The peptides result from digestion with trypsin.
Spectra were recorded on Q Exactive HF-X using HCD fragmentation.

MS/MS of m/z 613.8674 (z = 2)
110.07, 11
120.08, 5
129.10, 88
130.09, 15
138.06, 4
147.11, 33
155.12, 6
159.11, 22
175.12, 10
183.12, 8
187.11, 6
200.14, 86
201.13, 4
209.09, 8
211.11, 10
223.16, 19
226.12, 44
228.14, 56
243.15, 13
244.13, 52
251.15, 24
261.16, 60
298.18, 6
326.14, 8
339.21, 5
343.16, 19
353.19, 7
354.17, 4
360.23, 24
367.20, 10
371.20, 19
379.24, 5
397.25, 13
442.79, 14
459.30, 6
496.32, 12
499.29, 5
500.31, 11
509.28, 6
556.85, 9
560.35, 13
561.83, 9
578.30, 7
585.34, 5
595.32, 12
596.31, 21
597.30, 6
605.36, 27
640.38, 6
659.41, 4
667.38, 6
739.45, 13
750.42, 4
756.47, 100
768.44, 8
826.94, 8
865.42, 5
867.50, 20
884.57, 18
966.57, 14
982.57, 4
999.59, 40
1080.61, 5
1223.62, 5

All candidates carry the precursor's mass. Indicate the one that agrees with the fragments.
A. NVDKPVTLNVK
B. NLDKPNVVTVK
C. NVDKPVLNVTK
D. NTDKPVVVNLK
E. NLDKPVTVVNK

NLDKPVTVVNK (E). Counting the matched b and y ions gives 5 for A, 10 for B, 3 for C, 3 for D and 18 for E.

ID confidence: 0.99
What each peak is:
129.10,y1-H2O
130.09,y1-NH3
147.11,y1
183.12,int(VT-H2O)
200.14,a2
201.13,int(VT)
211.11,b2-NH3
228.14,b2
243.15,y2-H2O
244.13,y2-NH3
261.16,y2
298.18,int(PVT)
326.14,b3-NH3
343.16,b3
360.23,y3
397.25,int(PVTV)
442.79,y8++
459.30,y4
496.32,int(PVTVV)
556.85,y10++
560.35,y5
605.36,parent-NH3++
659.41,y6
667.38,b6
739.45,y7-NH3
750.42,b7-H2O
756.47,y7
768.44,b7
867.50,b8
884.57,y8
966.57,b9
982.57,y9-NH3
999.59,y9
1080.61,b10